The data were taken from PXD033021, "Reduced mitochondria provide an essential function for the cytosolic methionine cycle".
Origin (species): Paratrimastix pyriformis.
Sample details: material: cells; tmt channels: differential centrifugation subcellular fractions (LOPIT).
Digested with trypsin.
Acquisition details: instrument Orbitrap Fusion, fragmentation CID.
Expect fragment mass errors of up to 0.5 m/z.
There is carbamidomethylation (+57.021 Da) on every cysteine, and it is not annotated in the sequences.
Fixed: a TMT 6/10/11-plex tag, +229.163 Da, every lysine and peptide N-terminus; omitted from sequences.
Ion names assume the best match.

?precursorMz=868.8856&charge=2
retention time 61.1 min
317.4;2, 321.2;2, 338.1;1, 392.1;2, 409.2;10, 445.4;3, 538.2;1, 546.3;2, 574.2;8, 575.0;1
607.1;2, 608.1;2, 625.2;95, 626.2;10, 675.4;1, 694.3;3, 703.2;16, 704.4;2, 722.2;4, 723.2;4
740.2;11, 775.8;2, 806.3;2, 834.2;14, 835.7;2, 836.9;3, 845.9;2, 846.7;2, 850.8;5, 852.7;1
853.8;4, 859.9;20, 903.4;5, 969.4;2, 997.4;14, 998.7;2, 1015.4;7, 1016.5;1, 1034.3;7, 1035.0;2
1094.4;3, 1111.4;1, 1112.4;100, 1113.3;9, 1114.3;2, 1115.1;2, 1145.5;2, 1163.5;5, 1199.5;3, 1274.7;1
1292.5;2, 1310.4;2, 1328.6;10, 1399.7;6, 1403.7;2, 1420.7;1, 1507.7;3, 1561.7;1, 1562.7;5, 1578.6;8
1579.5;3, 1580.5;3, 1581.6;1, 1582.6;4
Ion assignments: y2 +YR at 338.1, y3 +A at 409.2, y4 +E at 538.2, y5 +S at 625.2, y6 +N(deam) at 740.2, y7 +Y at 903.4, y8 +M at 1034.3, y9 +E at 1163.5, b2 +SQ at 445.4, b3 +E at 574.2, b4 +E at 703.2, b5 +M at 834.2, b6 +Y at 997.4, b7 +N(deam) at 1112.4, b8 +S at 1199.5, b9 +E at 1328.6, b10 +A at 1399.7, b11 +Y at 1562.7, y5-NH3 at 608.1, y6-H2O at 722.2, y11-NH3 at 1403.7, b7-H2O at 1094.4, precursor-H2O++ at 859.9, b3 M+1 at 575.0, y5 M+1 at 626.2, b4 M+1 at 704.4, b7 M+1 at 1113.3
Candidates:
- SQEEMYN(deam)SEAYR - 98%
Calculated monoisotopic mass: 1735.7562 Da; Precursor mass error: +0.2 ppm; Bonds covered: 10 of 11; Protein match: 4-alpha-glucanotransferase (PAPYR_1866, A0ABQ8UTR8); Location: 901-912; Organism: Paratrimastix pyriformis; Residues the ladder does not order: S1-Q2